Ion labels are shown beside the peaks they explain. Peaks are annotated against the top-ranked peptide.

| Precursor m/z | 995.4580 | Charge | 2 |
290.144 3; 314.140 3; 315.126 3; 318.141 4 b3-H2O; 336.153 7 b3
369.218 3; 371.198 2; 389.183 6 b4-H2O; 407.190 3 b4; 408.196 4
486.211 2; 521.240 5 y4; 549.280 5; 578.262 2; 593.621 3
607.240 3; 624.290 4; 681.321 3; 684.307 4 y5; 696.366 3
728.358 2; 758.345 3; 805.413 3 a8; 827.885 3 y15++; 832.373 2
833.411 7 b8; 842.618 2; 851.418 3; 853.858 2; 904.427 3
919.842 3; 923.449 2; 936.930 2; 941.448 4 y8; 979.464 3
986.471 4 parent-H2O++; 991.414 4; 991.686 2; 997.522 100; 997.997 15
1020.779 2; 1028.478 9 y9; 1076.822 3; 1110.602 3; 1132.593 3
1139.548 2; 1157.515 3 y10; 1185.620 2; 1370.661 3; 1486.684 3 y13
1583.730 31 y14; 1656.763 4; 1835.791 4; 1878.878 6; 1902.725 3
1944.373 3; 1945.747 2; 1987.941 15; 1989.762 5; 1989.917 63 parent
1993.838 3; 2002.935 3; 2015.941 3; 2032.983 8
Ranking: {"YATAPTDIESGTVYDC(cam)VK": 0.90}
Modifications: carbamidomethylation on C16
Chemical formula: C86H132N20O32S
Explained intensity: 37%
Backbone bonds with an ion: 8 of 17

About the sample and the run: The sample analysed here came from Homo sapiens. The enzyme used for digestion was trypsin. MS/MS acquired on timsTOF Pro. Fragments with a clear isotope pattern were recalculated as singly charged ions.